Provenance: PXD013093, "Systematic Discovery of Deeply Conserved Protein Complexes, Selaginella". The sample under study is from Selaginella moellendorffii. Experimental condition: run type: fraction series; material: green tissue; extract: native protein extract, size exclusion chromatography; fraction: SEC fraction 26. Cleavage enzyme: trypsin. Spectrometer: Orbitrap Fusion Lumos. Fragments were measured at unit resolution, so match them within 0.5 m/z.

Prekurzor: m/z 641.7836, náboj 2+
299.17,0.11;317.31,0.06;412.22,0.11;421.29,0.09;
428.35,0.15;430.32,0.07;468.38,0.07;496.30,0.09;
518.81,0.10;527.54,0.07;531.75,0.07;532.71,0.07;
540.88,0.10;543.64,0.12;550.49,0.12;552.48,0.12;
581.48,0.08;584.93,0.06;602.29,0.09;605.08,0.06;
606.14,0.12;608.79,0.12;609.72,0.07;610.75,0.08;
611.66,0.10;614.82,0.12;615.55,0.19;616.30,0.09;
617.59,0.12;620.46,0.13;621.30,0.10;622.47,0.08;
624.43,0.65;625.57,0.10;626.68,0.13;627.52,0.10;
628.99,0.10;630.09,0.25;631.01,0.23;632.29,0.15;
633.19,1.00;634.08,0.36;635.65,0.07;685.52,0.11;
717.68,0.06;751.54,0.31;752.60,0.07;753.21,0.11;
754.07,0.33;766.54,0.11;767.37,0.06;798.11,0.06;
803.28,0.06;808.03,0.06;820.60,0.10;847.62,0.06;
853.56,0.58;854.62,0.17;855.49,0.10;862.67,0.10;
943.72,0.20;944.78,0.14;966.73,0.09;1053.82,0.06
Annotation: 421.29 is y3+; 550.49 is y4+; 766.54 is y6+; 853.56 is y7+; 527.54 is y9++; 317.31 is b3+; 430.32 is b4+; 299.17 is b3-H2O+; 412.22 is b4-H2O+; 633.19 is parent-H2O++; 767.37 is y6+ iso1; 854.62 is y7+ iso1
Candidate: DNSISSEEVM(ox)R, very strong, 99%
Mods: oxidation on M10 | Theoretical neutral mass: 1281.5507 Da | Precursor mass error: +1.5 ppm | Bond coverage: 6 of 10 | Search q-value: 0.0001 | Order taken from the database: D1-N2, S6-E7, V9-R11